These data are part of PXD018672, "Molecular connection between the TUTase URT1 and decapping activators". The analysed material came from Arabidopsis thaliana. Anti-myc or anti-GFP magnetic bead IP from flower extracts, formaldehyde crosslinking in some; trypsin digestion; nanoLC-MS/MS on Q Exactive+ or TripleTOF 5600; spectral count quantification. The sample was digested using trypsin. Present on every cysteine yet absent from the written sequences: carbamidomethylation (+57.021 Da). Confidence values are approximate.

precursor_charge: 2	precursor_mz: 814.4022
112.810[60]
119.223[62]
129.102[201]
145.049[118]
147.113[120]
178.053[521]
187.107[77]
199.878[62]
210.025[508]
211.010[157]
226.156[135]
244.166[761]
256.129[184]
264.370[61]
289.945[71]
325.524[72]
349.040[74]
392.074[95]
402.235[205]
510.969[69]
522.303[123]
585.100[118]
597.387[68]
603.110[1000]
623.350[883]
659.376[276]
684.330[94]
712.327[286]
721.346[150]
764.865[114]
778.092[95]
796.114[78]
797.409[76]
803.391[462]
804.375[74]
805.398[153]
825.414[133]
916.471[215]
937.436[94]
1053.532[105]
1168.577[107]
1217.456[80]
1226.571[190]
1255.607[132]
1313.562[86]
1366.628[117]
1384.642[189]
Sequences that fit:
* VSSVSDHIGTQDSAPK: 0.99
Mods: none; Formula: C67H110N20O27; Calculated monoisotopic mass: 1626.7849 Da; Mass error: +3.0 ppm; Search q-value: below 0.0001
Identified fragments: y2 at 244.17, y8 at 803.39, b7 at 712.33, y9 at 916.47, y4 at 402.24, y1-H2O at 129.10, b12 at 1226.57, b14 at 1384.64, b3-H2O at 256.13, p-H2O++ at 805.40, y14++ at 721.35, y2-H2O at 226.16, b8 at 825.41, y12 at 1255.61, y1 at 147.11, b14-H2O at 1366.63, y15++ at 764.87, y11 at 1168.58, y10 at 1053.53, a7 at 684.33, b2 at 187.11